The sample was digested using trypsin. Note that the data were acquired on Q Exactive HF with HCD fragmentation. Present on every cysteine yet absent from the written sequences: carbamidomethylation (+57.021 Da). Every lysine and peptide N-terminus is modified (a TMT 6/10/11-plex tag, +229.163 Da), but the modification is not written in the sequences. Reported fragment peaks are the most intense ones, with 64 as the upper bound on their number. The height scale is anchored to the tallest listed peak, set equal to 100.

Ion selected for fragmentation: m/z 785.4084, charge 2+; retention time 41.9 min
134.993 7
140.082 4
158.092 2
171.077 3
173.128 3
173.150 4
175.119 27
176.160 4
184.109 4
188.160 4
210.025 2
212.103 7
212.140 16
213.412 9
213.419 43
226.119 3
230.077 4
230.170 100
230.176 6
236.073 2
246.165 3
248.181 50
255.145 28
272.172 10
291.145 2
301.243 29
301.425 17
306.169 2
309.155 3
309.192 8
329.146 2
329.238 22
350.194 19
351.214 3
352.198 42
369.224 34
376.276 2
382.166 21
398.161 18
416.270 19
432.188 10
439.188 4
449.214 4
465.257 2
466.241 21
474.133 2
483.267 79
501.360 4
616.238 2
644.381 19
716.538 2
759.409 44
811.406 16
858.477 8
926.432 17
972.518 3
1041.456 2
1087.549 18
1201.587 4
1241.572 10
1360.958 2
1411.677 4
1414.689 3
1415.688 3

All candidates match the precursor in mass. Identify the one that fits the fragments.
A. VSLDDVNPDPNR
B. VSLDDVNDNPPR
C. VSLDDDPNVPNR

VSLDDVNDNPPR, listed as B.

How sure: near certain, 99%
Marked peaks: 158.09: y1-NH3; 175.12: y1; 184.11: internal-NP-CO; 212.10: internal-NP; 230.08: internal-ND; 230.17: tag ion; 255.15: y2-NH3; 272.17: y2; 301.24: a1; 309.16: internal-NPP; 329.15: internal-DVN; 329.24: b1; 351.21: y3-H2O; 352.20: y3-NH3; 369.22: y3; 416.27: b2; 465.26: y4-H2O; 466.24: y4-NH3; 483.27: y4; 501.36: a3; 644.38: b4; 759.41: b5; 811.41: y7; 858.48: b6; 926.43: y8; 972.52: b7; 1041.46: y9; 1087.55: b8; 1201.59: b9; 1241.57: y11